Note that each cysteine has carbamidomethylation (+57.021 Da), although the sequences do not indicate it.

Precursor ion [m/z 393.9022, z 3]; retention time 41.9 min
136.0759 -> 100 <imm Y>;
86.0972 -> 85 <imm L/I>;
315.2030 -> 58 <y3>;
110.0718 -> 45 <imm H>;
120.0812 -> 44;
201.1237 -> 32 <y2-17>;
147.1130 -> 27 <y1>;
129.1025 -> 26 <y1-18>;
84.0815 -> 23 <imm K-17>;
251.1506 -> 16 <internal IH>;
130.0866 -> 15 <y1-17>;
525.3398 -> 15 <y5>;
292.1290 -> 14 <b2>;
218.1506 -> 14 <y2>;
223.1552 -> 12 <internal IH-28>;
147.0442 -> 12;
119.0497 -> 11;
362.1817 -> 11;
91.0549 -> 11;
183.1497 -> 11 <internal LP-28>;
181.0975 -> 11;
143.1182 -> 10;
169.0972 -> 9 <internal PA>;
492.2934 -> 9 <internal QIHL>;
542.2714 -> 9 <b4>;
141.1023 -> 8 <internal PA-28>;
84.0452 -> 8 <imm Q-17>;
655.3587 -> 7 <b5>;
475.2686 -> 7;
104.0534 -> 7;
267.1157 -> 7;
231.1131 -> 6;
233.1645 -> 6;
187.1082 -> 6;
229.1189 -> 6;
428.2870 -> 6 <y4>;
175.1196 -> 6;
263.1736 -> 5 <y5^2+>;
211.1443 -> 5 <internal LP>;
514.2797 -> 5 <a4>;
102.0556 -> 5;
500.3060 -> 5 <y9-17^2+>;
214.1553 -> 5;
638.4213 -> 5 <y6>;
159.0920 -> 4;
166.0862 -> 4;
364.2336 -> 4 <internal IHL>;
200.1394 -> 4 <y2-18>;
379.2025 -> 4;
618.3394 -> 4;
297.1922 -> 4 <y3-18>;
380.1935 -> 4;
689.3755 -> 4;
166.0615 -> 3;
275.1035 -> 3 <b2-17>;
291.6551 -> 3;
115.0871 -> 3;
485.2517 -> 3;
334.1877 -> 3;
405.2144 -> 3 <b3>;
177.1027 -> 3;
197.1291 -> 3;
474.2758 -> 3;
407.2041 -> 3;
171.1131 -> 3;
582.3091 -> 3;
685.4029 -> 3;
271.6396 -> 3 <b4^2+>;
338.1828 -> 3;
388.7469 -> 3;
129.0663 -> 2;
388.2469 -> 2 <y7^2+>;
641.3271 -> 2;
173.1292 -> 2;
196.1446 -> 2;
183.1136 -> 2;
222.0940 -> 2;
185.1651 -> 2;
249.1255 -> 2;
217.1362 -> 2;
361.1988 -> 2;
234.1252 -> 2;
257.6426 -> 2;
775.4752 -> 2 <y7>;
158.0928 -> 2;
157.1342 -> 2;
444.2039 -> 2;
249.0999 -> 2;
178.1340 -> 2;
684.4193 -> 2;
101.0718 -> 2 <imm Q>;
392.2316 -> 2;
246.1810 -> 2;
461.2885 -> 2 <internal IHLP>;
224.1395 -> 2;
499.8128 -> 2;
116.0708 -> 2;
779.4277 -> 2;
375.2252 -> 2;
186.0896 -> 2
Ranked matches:
1. YQIHLPLPAK (prob. 99%)
Chemical formula: C57H90N14O13; Calculated mass: 1178.6812 Da; Intensity explained: 68%; Order not shown by the fragments: Y1-Q2

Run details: The proteins underwent trypsin digestion. Fragmentation mode: HCD.